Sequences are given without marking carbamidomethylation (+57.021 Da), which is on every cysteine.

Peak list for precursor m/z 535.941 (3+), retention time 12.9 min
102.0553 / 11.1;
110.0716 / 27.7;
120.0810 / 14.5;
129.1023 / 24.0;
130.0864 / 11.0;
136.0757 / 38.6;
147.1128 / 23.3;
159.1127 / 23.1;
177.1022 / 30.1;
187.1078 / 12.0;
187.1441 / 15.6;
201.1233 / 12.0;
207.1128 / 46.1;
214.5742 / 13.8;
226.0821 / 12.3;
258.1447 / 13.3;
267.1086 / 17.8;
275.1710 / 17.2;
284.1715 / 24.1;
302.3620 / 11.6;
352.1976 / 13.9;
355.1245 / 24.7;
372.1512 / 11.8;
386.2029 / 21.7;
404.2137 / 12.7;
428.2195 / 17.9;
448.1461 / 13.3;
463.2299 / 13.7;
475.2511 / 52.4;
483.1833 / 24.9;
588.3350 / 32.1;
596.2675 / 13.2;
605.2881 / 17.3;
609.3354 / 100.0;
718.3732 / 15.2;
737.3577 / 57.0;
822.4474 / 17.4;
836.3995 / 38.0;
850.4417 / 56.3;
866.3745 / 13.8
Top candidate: SVVHEAGGLM[Oxidation]PVEHK
Confidence in the match: 0.99
Also possible: none found
Mods: oxidation on M10
Calculated mass: 1604.7981 Da
Backbone bonds with an ion: 7 of 14
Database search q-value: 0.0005
Observed mass: 1604.801 Da
Order taken from the database: S1-V2, V3-G8, P11-V12
Labelled peaks:
102.0553 / 11.1 (immonium E);
110.0716 / 27.7 (immonium H);
120.0810 / 14.5 (?);
129.1023 / 24.0 (y1-H2O);
130.0864 / 11.0 (y1-NH3);
136.0757 / 38.6 (?);
147.1128 / 23.3 (y1);
159.1127 / 23.1 (a2);
177.1022 / 30.1 (?);
187.1078 / 12.0 (b2);
187.1441 / 15.6 (?);
201.1233 / 12.0 (?);
207.1128 / 46.1 (y3^2);
214.5742 / 13.8 (?);
226.0821 / 12.3 (?);
258.1447 / 13.3 (?);
267.1086 / 17.8 (?);
275.1710 / 17.2 (?);
284.1715 / 24.1 (y2);
302.3620 / 11.6 (?);
352.1976 / 13.9 (?);
355.1245 / 24.7 (?);
372.1512 / 11.8 (?);
386.2029 / 21.7 (?);
404.2137 / 12.7 (?);
428.2195 / 17.9 (?);
448.1461 / 13.3 (?);
463.2299 / 13.7 (internal-PVEH);
475.2511 / 52.4 (?);
483.1833 / 24.9 (?);
588.3350 / 32.1 (?);
596.2675 / 13.2 (?);
605.2881 / 17.3 (?);
609.3354 / 100.0 (y5);
718.3732 / 15.2 (?);
737.3577 / 57.0 (b8);
822.4474 / 17.4 (a9);
836.3995 / 38.0 (?);
850.4417 / 56.3 (b9);
866.3745 / 13.8 (?)

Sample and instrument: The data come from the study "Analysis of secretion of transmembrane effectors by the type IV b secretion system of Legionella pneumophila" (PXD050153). Sample origin: Legionella pneumophila. Protein cleavage by trypsin. The mass spectrometer used was Q Exactive, with HCD as the fragmentation method.